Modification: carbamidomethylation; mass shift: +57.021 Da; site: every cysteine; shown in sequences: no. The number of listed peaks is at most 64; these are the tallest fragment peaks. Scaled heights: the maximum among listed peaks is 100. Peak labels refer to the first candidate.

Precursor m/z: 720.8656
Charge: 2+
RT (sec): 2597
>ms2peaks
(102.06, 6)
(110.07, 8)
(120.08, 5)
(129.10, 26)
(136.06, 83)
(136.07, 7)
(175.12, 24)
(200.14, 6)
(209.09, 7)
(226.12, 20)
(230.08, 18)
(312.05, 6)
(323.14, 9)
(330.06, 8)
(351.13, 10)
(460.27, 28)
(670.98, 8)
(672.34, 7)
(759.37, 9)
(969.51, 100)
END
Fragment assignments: 175.12 = y1 +R, 460.27 = y3 +VW, 672.34 = y5 +PD, 759.37 = y6 +S, 969.51 = y8 +PL, 230.08 = b2 +ND
Ranking:
1. NDNKPLSPDVWR | near certain
Calculated monoisotopic mass: 1439.7157 Da
Precursor mass error: +0.6 ppm
Cleavages seen: 6 of 11
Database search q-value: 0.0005
Measured neutral mass: 1439.717 Da

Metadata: The sample was obtained from Klebsiella pneumoniae. Phosphoproteomics of bacteria using a phosphopeptide enrichment protocol designed to identify over 1000 phosphopeptides from a single bacterial sample, used to define serine/threonine phosphorylation motifs. Experimental condition: extract: phosphopeptide enrichment. Digestion was done with trypsin. Acquisition instrument: TripleTOF 5600.